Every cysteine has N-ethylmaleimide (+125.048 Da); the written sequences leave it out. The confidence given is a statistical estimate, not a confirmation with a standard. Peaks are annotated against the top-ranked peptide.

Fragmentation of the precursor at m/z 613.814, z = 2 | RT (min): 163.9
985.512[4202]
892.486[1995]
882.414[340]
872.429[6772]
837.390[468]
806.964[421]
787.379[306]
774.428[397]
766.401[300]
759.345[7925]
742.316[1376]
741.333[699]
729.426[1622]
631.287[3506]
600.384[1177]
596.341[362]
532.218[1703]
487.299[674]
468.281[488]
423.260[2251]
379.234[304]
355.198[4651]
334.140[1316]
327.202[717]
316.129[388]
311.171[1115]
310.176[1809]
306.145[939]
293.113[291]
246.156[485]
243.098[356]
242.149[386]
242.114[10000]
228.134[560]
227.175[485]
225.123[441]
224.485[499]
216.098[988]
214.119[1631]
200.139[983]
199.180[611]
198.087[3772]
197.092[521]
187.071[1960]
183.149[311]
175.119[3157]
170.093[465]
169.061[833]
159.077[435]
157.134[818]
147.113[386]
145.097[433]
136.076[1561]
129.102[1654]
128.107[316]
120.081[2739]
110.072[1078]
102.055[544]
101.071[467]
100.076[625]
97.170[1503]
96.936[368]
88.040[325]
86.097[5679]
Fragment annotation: y(1) +R = 175.12, y(3) +CE = 532.22, y(4) +V = 631.29, y(5) +Q = 759.35, y(6) +L = 872.43, y(7) +L = 985.51, b(2) +[+26.0157]-TN = 242.11, b(3) +L = 355.20, b(4) +L = 468.28, b(5) +Q = 596.34, y(5)-H2O = 741.33, y(5)-NH3 = 742.32, a(1) = 100.08, a(2) = 214.12, a(3) = 327.20, int. LL-CO = 199.18, int. NL-CO = 200.14, int. LL = 227.18, int. NL = 228.13, int. LQ = 242.15, imm L/I = 86.10, imm Q = 101.07, imm E = 102.06
Putative IDs:
1. [+26.0157]-TNLLQVCER (confidence 80%)
Neutral mass: 1225.613 Da

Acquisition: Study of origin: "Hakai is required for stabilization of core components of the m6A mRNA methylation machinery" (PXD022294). Source species: Drosophila melanogaster. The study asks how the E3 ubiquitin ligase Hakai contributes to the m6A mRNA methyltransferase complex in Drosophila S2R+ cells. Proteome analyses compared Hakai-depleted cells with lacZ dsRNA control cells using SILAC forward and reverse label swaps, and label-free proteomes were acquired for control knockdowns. The sample: strain: S2R+; material: cells; genotype: control knockdown (lacZ dsRNA). Protein cleavage by trypsin. MS instrument: Q Exactive Plus | fragmentation: HCD.